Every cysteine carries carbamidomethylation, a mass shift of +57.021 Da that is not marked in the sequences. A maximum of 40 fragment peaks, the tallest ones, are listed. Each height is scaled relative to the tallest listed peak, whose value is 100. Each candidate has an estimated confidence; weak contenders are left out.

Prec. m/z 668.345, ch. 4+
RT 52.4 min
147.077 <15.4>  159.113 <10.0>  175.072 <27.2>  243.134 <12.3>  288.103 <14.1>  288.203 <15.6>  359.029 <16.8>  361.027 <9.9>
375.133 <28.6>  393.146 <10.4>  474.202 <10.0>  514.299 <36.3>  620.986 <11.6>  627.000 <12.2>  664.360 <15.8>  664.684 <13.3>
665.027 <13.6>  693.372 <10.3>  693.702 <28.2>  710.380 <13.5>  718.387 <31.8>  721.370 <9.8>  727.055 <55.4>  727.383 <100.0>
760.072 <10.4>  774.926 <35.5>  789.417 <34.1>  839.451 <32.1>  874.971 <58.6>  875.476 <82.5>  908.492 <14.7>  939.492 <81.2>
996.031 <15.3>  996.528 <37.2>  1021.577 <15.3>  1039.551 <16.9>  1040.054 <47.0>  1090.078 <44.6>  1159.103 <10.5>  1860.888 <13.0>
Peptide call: SSMSVTSLEAELQAKIQESHPELR
Confidence in the match: confident
Next best: nothing close
Modified residues: none
Monoisotopic mass: 2669.3330 Da
Intensity explained: 72%
Taxon: Homo sapiens
Neutral mass: 2669.351 Da
Order not shown by the fragments: M3-S4, Q13-H20, P21-E22, L23-R24
Fragment assignments:
147.077 <15.4>[a2]  159.113 <10.0>[n/a]  175.072 <27.2>[b2]  243.134 <12.3>[internal LE]  288.103 <14.1>[b3-H2O]  288.203 <15.6>[y2]  359.029 <16.8>[n/a]  361.027 <9.9>[n/a]
375.133 <28.6>[b4-H2O]  393.146 <10.4>[b4]  474.202 <10.0>[b5-H2O]  514.299 <36.3>[y4]  620.986 <11.6>[n/a]  627.000 <12.2>[n/a]  664.360 <15.8>[y17³⁺]  664.684 <13.3>[n/a]
665.027 <13.6>[n/a]  693.372 <10.3>[y18³⁺]  693.702 <28.2>[n/a]  710.380 <13.5>[n/a]  718.387 <31.8>[y12²⁺]  721.370 <9.8>[y6-NH3]  727.055 <55.4>[y19³⁺]  727.383 <100.0>[y19³⁺ iso1]
760.072 <10.4>[y20³⁺]  774.926 <35.5>[y13²⁺]  789.417 <34.1>[n/a]  839.451 <32.1>[y14²⁺]  874.971 <58.6>[y15²⁺]  875.476 <82.5>[y15²⁺ iso1]  908.492 <14.7>[n/a]  939.492 <81.2>[y16²⁺]
996.031 <15.3>[y17²⁺]  996.528 <37.2>[n/a]  1021.577 <15.3>[n/a]  1039.551 <16.9>[y18²⁺]  1040.054 <47.0>[n/a]  1090.078 <44.6>[y19²⁺]  1159.103 <10.5>[n/a]  1860.888 <13.0>[n/a]

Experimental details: This sample is of Homo sapiens origin. For digestion, trypsin was used. The fragmentation method was HCD.